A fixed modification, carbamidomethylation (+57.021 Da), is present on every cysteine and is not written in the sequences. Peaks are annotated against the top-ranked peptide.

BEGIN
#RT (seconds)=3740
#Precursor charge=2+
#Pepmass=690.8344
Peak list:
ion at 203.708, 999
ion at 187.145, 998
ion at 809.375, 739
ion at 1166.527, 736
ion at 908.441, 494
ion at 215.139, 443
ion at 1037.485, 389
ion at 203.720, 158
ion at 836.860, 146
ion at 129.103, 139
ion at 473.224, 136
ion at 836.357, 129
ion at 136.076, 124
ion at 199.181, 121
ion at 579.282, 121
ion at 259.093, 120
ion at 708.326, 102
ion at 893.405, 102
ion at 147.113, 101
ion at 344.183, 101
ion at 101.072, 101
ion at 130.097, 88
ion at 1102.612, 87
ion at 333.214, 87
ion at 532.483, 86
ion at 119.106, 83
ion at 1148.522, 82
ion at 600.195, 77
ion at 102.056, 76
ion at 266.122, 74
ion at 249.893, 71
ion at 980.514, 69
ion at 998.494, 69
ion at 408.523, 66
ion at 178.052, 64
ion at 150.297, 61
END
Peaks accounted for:
- 102.056: imm. E
- 129.103: y1-H2O
- 147.113: y1
- 187.145: a2
- 215.139: b2
- 259.093: internal Q(deam)E
- 333.214: y3
- 344.183: b3
- 473.224: b4
- 579.282: y5
- 708.326: y6
- 809.375: y7
- 908.441: y8
- 1037.485: y9
- 1148.522: y10-H2O
- 1166.527: y10
Top candidate: TLQ(deam)EVTEMDSVK (0.99)
Theoretical neutral mass: 1379.6490 Da | Explained intensity: 64% | Bond coverage: 8 of 11 | Protein's organism: Homo sapiens | Measured neutral mass: 1379.654 Da

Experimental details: Sample from Homo sapiens. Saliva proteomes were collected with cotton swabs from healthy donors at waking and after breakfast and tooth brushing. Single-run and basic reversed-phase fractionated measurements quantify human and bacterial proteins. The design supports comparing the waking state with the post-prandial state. Sample conditions: material: saliva; clinical group: healthy. Proteolytic enzyme: trypsin. The experiment used HCD for fragmentation.